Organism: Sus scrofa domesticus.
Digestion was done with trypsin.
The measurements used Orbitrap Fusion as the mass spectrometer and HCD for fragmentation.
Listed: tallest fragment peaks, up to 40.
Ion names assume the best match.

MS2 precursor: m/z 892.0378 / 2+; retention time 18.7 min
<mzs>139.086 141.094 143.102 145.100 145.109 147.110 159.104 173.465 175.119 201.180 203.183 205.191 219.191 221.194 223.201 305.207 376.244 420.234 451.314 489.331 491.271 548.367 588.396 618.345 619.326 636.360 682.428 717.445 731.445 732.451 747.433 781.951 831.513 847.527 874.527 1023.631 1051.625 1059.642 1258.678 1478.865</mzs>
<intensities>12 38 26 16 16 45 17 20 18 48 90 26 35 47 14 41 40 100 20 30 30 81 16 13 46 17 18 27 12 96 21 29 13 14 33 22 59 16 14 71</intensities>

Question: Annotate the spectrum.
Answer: 451.314 [y1], 548.367 [y2], 732.451 [y4], 682.428 [y7 2+], 420.234 [b1], 491.271 [b2], 619.326 [b3], 1051.625 [b4], 1023.631 [a4], 305.207 [cleaved tag]

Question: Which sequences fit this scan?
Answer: (+304.21)-DAQK(+304.21)PSPK(+304.21)
Estimated probability: 0.99

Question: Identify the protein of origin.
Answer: Rho-GAP domain-containing protein (A0A4X1U8K1), residues 271 to 278; the same sequence is also encoded elsewhere (other genes: 21).

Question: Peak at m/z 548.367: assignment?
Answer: m/z: 548.367 | Ion: y2 | Description: the last 2 residues (PK), charge 1+